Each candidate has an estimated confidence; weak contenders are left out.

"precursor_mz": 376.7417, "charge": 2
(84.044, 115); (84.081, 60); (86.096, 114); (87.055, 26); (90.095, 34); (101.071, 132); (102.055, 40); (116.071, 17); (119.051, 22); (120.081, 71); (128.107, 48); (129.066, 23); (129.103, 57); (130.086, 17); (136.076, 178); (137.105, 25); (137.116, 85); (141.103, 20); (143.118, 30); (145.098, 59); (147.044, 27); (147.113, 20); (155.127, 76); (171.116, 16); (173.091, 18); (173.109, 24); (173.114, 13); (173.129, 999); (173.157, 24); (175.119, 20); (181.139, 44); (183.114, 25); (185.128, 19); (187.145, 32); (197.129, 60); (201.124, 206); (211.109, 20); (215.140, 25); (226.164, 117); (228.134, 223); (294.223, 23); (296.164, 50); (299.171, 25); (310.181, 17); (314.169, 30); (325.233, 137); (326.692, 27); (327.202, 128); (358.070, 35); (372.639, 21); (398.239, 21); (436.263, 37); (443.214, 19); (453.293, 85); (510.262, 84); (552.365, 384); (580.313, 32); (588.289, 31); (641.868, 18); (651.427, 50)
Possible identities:
1. TVVQVAK[Label:13C(6)15N(2)]	almost certain
Modifications: a heavy SILAC label on K7
Formula: C27[13C]6H61N7[15N]2O10
Error: +0.7 ppm
Bond coverage: 6 of 6
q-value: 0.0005
Order taken from the database: none
Matched peaks: immonium Q-NH3 = 84.044, immonium Q = 101.071, y1-H2O+ = 137.116, y1+ = 155.127, a2+ = 173.129, b2-H2O+ = 183.114, b2+ = 201.124, y2+ = 226.164, internal VQ = 228.134, internal QVA = 299.171, y3+ = 325.233, internal VVQ = 327.202, internal VQVA = 398.239, y4-NH3+ = 436.263, y4+ = 453.293, y5+ = 552.365, y6+ = 651.427

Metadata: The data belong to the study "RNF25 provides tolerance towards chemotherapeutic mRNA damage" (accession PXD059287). Origin (species): Homo sapiens. SILAC HAP1 lysates (RIPA, 500 mM NaCl, sonication) pooled 1:1:1, acetone precipitated, trypsin digested; diGly antibody or TiO2 enrichment, SCX fractionation, StageTips; nanoLC C18 55 cm, DDA top15 HCD on Orbitrap. The digesting enzyme was trypsin. The fragmentation method was HCD, and the measurements were made on Q Exactive Plus.